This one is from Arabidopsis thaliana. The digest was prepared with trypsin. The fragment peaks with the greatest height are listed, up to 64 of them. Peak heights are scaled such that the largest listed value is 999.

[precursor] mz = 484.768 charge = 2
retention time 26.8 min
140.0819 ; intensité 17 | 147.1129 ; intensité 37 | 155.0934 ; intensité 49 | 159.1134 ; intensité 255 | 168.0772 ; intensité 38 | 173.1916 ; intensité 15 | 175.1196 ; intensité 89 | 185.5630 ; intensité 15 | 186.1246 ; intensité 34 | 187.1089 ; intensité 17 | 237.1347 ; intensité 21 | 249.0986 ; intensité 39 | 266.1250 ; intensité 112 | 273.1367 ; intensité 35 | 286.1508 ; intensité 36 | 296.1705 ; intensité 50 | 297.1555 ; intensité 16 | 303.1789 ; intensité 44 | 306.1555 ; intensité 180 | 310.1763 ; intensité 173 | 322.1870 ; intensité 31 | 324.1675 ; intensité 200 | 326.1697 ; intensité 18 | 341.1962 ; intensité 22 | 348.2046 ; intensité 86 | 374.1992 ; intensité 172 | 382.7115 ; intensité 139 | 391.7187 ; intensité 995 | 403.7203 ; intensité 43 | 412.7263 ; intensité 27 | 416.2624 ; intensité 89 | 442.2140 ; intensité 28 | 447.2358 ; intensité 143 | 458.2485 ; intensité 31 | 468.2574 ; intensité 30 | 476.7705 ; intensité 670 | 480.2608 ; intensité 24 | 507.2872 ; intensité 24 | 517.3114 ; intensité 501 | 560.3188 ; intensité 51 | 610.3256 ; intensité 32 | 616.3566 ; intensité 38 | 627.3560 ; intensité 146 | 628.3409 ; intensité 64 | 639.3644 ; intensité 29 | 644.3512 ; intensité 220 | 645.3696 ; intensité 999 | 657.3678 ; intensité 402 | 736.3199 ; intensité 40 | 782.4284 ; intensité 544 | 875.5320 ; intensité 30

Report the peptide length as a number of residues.
Its length is 8 residues.

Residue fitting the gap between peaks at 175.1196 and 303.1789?
The gap comes to 128.0593. The residue that fits is glutamine (Q), residue mass 128.0586.

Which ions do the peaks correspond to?
645.3696 y5+, 391.7187 y6++, 782.4284 y6+, 517.3114 y4+, 159.1134 a2+, 324.1675 b3+, 306.1555 b3-H2O+, 627.3560 y5-H2O+, 382.7115 y6-H2O++, 266.1250 HQ internal, 416.2624 y3+, 175.1196 y1+, 628.3409 y5-NH3+, 296.1705 a3+, 303.1789 y2+, 286.1508 y2-NH3+, 480.2608 HQTI internal, 237.1347 VH internal, 187.1089 b2+

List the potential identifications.
1. SVHQTIQR	99%

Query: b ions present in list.
b2 and b3.

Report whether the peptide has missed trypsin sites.
None.

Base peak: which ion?
The peak at m/z 645.3696 is the ion y5+, which here means the last 5 residues (QTIQR), charge 1+.

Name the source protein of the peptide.
At5g13560 (At5g13560, Q8GY46), residues 57 to 64; the same sequence is also encoded elsewhere (other genes: 3).